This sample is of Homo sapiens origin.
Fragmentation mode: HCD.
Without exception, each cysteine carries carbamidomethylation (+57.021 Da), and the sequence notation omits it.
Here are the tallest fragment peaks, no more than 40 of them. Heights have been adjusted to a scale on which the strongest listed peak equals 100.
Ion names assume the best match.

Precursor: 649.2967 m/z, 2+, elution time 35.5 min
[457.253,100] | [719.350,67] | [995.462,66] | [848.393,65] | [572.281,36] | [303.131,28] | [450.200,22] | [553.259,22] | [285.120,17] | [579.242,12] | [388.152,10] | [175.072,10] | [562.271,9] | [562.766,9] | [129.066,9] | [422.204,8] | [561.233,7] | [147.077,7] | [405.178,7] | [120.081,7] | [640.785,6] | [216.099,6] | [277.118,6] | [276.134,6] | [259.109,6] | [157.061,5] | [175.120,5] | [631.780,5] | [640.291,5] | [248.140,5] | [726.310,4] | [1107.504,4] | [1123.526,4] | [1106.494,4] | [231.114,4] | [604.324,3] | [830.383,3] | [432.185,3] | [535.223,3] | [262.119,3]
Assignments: 120.081: immonium F, 147.077: a2, 157.061: b2-18, 175.072: b2, 175.120: y1, 216.099: SQ internal, 248.140: QF-28 internal, 259.109: FE-18 internal, 276.134: QF internal, 277.118: FE internal, 285.120: b3-18, 303.131: b3, 405.178: QFE internal, 422.204: a4, 432.185: b4-18, 450.200: b4, 457.253: y4, 553.259: y9-18^2, 561.233: b5-18, 572.281: y5, 579.242: b5, 640.291: parent-18^2, 640.785: parent-17^2, 719.350: y6, 726.310: b6, 830.383: y7-18, 848.393: y7, 995.462: y8, 1106.494: y9-17, 1107.504: y9-17+i, 1123.526: y9
Interpretation: SSQFEFDPNAR
Confidence in the match: 99%
PTMs: none
Elemental formula: C56H80N16O20
Calculated monoisotopic mass: 1296.5735 Da
Bond coverage: 7 of 10
From protein: Stromelysin-2 (MMP10, P09238)
Residues: 452-462
Measured neutral mass: 1296.579 Da